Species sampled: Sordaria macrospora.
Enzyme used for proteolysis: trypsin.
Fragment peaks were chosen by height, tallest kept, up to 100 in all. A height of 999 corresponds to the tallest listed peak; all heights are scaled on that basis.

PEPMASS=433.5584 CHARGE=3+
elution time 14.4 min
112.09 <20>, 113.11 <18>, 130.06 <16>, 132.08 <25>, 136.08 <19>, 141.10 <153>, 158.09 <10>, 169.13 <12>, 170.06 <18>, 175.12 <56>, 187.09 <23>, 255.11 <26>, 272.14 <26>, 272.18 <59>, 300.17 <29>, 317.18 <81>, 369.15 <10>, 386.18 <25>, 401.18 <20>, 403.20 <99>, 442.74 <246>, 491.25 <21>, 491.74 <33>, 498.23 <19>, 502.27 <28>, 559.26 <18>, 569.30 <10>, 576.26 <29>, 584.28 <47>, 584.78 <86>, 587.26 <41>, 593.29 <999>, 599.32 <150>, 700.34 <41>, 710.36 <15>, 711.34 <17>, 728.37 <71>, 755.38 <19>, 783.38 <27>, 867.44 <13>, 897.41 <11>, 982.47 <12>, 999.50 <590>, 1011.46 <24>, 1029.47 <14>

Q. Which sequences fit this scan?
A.
* IWDREPVNNR	confident

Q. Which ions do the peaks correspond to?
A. y9^2 = 593.29, y8 = 999.50, y7^2 = 442.74, y5 = 599.32, y3 = 403.20, y9-NH3^2 = 584.78, y6 = 728.37, a2 = 272.18, y1 = 175.12, y9-H2O^2 = 584.28, internal WDRE = 587.26, b5 = 700.34, y8-NH3^2 = 491.74, b2 = 300.17, y4 = 502.27, y2-NH3 = 272.14, y3-NH3 = 386.18, y8-H2O^2 = 491.25, internal DRE = 401.18, imm R-NH3 = 112.09, internal DREP = 498.23, y6-NH3 = 711.34, y6-H2O = 710.36, y7-NH3 = 867.44, y8-NH3 = 982.47, y1-NH3 = 158.09

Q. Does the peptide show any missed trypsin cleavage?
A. 1 left uncut: after R4.

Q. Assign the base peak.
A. Ion y9^2 is the peak at m/z 593.29: the last 9 residues (WDREPVNNR), charge 2+.

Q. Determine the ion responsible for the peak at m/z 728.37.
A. The peak at m/z 728.37 is assigned to y6, which represents the last 6 residues (EPVNNR), charge 1+.

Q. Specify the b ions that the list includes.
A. b2 and b5.